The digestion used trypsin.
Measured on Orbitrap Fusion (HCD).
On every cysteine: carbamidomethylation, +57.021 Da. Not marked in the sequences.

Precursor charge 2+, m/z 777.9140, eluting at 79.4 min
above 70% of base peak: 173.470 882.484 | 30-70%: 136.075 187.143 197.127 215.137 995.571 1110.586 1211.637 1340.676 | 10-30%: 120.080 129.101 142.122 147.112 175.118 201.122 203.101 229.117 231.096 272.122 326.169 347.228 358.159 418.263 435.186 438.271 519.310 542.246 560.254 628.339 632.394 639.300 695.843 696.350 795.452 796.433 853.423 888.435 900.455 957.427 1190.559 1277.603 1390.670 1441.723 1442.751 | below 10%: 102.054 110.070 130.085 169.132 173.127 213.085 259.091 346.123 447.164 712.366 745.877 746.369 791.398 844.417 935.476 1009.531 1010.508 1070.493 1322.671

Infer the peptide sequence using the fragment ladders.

Precursor (2+) at m/z 777.9140: neutral mass 1553.813 Da.

y ladder, read from the C-terminal end, beginning with water plus a proton (19.018):
y1 147.112: +128.094 = K
y3 347.228: +200.116 = a gap that could be L/I + S, or T + V
y4 418.263: +71.035 = A
y5 519.310: +101.047 = T
y6 632.394: +113.084 = L/I
y7 795.452: +163.058 = Y
y8 882.484: +87.032 = S
y9 995.571: +113.087 = L/I
y10 1110.586: +115.015 = D
y11 1211.637: +101.051 = T
y12 1340.676: +129.039 = E
y13 1441.723: +101.047 = T
Whole peptide (MH+) minus the last y ion: 113.10 = L/I

We read the b series from the N-terminus, starting from a proton (1.007):
b2 215.137: +214.130 = a gap that could be L/I + T
b? 560.254: +345.117 = an unassigned stretch

So far the sequence reads LTETDLSYLTA{200.116}K, with masses in place of the unread parts. Read L as L or I.

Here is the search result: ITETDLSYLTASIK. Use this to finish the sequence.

SI accounts for the 200.116 gap (calc. 200.116).
Calculated mass 1553.819 Da; observed 1553.813 Da.

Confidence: secure
Assigned peaks: 882.484 -> y8 | 187.143 -> a2 | 1211.637 -> y11 | 1340.676 -> y12 | 136.075 -> imm(Y) | 1110.586 -> y10 | 197.127 -> b2-H2O | 215.137 -> b2 | 995.571 -> y9 | 519.310 -> y5 | 795.452 -> y7 | 326.169 -> b3-H2O | 231.096 -> internal TE | 632.394 -> y6 | 201.122 -> internal LS | 1441.723 -> y13 | 229.117 -> internal DL | 203.101 -> internal TE-CO | 1277.603 -> b12-H2O | 418.263 -> y4 | 129.101 -> y1-H2O | 347.228 -> y3 | 147.112 -> y1 | 542.246 -> b5-H2O | 560.254 -> b5 | 213.085 -> internal TE-H2O | 130.085 -> y1-NH3 | 346.123 -> internal ETD | 102.054 -> imm(E) | 712.366 -> y13-H2O^2 | 1322.671 -> y12-H2O | 173.127 -> internal LS-CO